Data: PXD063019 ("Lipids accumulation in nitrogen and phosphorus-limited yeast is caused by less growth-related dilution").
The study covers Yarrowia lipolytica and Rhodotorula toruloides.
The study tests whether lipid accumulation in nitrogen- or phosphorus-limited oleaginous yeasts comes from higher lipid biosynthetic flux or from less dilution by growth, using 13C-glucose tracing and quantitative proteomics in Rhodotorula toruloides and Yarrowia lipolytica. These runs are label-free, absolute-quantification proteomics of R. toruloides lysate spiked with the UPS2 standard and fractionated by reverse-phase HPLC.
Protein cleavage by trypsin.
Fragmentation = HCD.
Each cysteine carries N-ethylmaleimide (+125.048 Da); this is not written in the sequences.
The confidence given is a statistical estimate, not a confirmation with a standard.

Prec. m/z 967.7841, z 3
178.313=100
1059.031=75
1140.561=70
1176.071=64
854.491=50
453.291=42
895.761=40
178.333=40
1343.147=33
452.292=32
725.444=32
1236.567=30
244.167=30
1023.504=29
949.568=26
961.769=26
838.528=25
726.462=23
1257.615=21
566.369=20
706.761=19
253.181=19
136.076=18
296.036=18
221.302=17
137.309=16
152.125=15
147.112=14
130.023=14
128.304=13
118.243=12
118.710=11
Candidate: DTGGGYAYAGFMHNRPEQIFASTWPK
Probability: 90%
Elemental formula: C132H185N35O38S | Monoisotopic mass: 2900.3340 Da | Precursor mass error: -1.2 ppm | Explained intensity: 43% | Bond coverage: 9 of 25 | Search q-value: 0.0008 | From protein: FGENESH: predicted gene_2.293 protein (FGENESH: predicted gene_2.293, A0A0K3C8R7) | Species: Rhodotorula toruloides | Observed mass: 2900.330 Da | Residues whose order the peaks leave open: D1-T2, G10-T23
Peak labels:
| m/z | ion |
|---|---|
| 136.076 | immonium Y |
| 147.112 | y1 |
| 244.167 | y2 |
| 895.761 | y24(3+) |
| 1023.504 | y17(2+) |
| 1059.031 | y18(2+) |
| 1140.561 | y19(2+) |
| 1176.071 | y20(2+) |
| 1236.567 | b23(2+) |
| 1257.615 | y21(2+) |
| 1343.147 | y24(2+) |